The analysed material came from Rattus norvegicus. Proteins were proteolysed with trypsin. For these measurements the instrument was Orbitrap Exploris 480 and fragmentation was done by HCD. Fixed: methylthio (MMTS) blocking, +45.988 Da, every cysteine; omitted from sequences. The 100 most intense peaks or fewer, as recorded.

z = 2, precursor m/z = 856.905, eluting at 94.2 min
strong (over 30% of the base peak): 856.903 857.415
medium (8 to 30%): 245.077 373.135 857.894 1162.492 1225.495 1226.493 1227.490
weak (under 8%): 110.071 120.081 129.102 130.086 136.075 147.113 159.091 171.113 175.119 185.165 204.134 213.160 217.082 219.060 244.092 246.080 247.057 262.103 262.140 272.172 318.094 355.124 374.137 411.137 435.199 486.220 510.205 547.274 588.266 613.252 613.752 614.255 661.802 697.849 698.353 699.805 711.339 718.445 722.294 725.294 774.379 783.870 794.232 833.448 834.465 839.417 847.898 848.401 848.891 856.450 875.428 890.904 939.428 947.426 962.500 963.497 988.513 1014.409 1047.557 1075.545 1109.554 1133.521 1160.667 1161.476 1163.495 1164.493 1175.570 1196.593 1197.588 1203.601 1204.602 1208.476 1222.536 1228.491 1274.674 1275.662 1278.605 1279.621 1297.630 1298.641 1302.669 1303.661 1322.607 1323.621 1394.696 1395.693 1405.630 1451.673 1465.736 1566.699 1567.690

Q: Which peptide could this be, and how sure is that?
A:
#1 YRDPLETLSQVCDK 99%

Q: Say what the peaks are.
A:
| m/z | ion |
|---|---|
| 147.113 | y(1) |
| 262.140 | y(2) |
| 411.137 | y(3) |
| 510.205 | y(4) |
| 725.294 | y(6) |
| 939.428 | y(8) |
| 1278.605 | y(11) |
| 435.199 | b(3) |
| 774.379 | b(6) |
| 875.428 | b(7) |
| 988.513 | b(8) |
| 1075.545 | b(9) |
| 1203.601 | b(10) |
| 1302.669 | b(11) |
| 1451.673 | b(12) |
| 1566.699 | b(13) |
| 129.102 | y(1)-H2O |
| 130.086 | y(1)-NH3 |
| 1274.674 | a(11) |
| 847.898 | prec-H2O^2+ |
| 856.903 | prec^2+ |
| 136.075 | imm(Y) |
| 848.401 | prec-H2O^2+ isotope |
| 1204.602 | b(10) isotope |
| 1303.661 | b(11) isotope |
| 1567.690 | b(13) isotope |
Probable co-eluting peptide: DEQIPDGM(ox)CIDVEGK (2+), giving y(2) 204.134, b(2) 245.077, b(3) 373.135, b(4) 486.220, y(5) 547.274, y(11) 1225.495